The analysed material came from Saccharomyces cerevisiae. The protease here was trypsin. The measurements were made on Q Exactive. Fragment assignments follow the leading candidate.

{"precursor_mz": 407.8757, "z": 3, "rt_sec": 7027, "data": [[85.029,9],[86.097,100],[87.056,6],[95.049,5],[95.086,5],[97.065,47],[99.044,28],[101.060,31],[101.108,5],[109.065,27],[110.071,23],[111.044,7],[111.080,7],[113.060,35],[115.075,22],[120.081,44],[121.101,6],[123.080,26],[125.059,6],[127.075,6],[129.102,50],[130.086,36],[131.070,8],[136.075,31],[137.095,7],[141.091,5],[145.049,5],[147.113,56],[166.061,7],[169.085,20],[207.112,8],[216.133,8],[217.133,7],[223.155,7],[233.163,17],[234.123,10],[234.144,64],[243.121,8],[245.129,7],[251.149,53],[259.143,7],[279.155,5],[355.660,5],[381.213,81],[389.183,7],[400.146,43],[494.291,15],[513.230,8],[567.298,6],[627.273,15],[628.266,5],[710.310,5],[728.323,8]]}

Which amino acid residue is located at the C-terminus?
Lysine (K).

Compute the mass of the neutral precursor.
From (m/z − 1.00728) × 3 we get 1220.605 Da.

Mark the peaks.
{"y1": 147.113, "y2": 234.144, "y3": 381.213, "y4": 494.291, "b2": 251.149, "b3": 400.146, "b4": 513.230, "b5": 627.273, "b6": 728.323, "y1-H2O": 129.102, "y1-NH3": 130.086, "y2-H2O": 216.133, "y2-NH3^2": 109.065, "b6-H2O": 710.310, "b6-H2O^2": 355.660, "a2": 223.155, "imm. L/I": 86.097, "imm. N": 87.056, "imm. K": 101.108, "imm. H": 110.071, "imm. F": 120.081}

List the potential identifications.
LHC[Methylthio]LNTLFSK
Confidence in the match: confident, 99%

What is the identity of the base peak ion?
m/z 86.097 is assigned as imm. L/I, that is, the immonium ion of leucine or isoleucine.